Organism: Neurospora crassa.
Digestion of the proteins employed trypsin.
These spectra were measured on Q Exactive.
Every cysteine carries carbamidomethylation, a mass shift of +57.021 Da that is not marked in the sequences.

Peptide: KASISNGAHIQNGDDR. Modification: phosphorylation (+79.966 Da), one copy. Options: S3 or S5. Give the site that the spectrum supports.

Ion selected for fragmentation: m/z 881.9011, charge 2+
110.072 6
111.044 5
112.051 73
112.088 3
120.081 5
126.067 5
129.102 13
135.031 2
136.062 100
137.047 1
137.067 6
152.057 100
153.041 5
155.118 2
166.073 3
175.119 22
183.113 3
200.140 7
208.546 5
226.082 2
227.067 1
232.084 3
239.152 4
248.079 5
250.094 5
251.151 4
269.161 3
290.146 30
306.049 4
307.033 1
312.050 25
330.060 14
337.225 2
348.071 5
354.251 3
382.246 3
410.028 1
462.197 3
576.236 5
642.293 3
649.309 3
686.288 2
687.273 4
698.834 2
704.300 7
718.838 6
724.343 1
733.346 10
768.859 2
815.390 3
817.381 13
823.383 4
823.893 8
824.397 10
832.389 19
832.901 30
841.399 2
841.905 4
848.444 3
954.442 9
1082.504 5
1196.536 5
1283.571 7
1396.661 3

S3 is the modified position, so the peptide reads KAS(+79.97)ISNGAHIQNGDDR. It is S3, and not S5, that fits y_13^2+ at 698.834 and y_13 at 1396.661.

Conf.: 0.99
Annotation: {"110.072": "Imm-H", "112.088": "Imm-R-17", "175.119": "y_1", "183.113": "b_2-17", "200.140": "b_2", "269.161": "b_3-98", "290.146": "y_2", "382.246": "b_4-98", "462.197": "y_4", "576.236": "y_5", "642.293": "y_12^2+", "686.288": "y_6-18", "687.273": "y_6-17", "698.834": "y_13^2+", "704.300": "y_6", "733.346": "y_14-98^2+", "768.859": "y_15-98^2+", "817.381": "y_7", "832.901": "parent-98^2+", "848.444": "b_9-98", "954.442": "y_8", "1082.504": "y_10", "1196.536": "y_11", "1283.571": "y_12", "1396.661": "y_13"}